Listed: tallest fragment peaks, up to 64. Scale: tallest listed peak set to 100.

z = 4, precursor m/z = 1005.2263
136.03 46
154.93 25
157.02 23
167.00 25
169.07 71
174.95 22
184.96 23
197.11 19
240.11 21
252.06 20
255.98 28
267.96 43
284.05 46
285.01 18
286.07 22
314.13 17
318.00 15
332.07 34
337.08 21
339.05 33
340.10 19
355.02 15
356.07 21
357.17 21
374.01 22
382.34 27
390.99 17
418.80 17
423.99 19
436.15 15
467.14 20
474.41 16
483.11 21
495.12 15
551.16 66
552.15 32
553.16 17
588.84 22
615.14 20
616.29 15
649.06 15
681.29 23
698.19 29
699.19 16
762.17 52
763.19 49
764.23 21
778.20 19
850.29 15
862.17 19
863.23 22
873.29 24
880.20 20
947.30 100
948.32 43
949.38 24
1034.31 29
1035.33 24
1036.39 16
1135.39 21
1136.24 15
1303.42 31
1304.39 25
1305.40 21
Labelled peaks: 174.95 [y1]; 197.11 [y3^2]; 551.16 [y5]; 763.19 [y7]; 850.29 [y8]; 947.30 [y9]; 1034.31 [y10]; 1135.39 [y11]; 1303.42 [y13]; 374.01 [b4]; 880.20 [b9]; 157.02 [y1-18]; 356.07 [b4-18]; 862.17 [b9-18]; 863.23 [b9-17]; 136.03 [imm Y]; 552.15 [y5 iso1]; 764.23 [y7 iso1]; 948.32 [y9 iso1]; 1035.33 [y10 iso1]; 1136.24 [y11 iso1]; 1304.39 [y13 iso1]
Top hit: QSSASGYQAPSTPSFPVSPAYYPGLSSPATSPSPDSAAFR
Assignment confidence: 90%
Formula: C179H261N45O61; Monoisotopic mass: 4016.8705 Da; Precursor mass error: +1.4 ppm; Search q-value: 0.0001; Protein: Tensin-1 (TNS1, Q9HBL0); Residues: 1443-1482; Species: Homo sapiens; Neutral mass: 4016.876 Da

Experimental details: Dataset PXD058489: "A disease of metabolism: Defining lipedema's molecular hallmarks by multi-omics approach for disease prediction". Taxonomy: Homo sapiens. Recorded for this sample: run type: fraction series; material: subcutaneous adipose tissue; fraction: gel slice 1. Protease for the digest: trypsin. Instrument | Orbitrap Fusion Lumos. Fragments were measured at unit resolution, so match them within 0.5 m/z.